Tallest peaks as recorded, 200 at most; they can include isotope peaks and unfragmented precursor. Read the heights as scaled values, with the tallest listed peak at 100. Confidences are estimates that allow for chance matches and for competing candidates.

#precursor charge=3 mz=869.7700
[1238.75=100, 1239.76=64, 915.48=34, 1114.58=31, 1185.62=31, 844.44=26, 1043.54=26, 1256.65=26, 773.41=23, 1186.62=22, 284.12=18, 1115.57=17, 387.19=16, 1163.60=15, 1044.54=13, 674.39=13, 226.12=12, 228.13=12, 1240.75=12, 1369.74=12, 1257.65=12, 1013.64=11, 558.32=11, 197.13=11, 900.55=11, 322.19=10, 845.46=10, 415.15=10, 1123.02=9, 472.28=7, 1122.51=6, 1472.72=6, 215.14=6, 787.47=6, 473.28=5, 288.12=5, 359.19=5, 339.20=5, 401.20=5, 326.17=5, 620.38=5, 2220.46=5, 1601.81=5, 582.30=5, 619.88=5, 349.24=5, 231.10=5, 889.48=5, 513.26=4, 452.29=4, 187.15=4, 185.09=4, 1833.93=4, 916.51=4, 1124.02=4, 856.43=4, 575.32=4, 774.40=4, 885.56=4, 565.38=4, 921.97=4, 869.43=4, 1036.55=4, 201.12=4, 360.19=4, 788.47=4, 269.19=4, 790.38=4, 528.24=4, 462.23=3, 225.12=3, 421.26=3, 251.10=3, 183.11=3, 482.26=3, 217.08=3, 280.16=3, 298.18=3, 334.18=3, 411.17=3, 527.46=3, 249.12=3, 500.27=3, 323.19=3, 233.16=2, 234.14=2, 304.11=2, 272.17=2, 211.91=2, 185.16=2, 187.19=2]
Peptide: LYSDTELQQC(+57.02)LAAAQAASQHVFR
Assignment confidence: probable, 90%
Mass error: +12.8 ppm | Protein's organism: Homo sapiens | Observed mass: 2606.288 Da | Order not shown by the fragments: L1-C10, S18-Q19, F22-R23
Peak identities:
int. SDT 304.11
y2 322.19
y2 M+1 323.19
y3 421.26
y4 558.32
y6 773.41
y7 844.44
y8 915.48
y9 1043.54
y10 1114.58
y11 1185.62
y11 M+1 1186.62
y12 1256.65
y12 M+1 1257.65
y13 1369.74

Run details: Source species: Homo sapiens. Recorded for this sample: material: colon mucosa biopsy (sigmoid); clinical group: healthy control; method: nanoLC C18, Q Exactive Plus, positive DDA, label-free. The spectra were recorded with HCD fragmentation.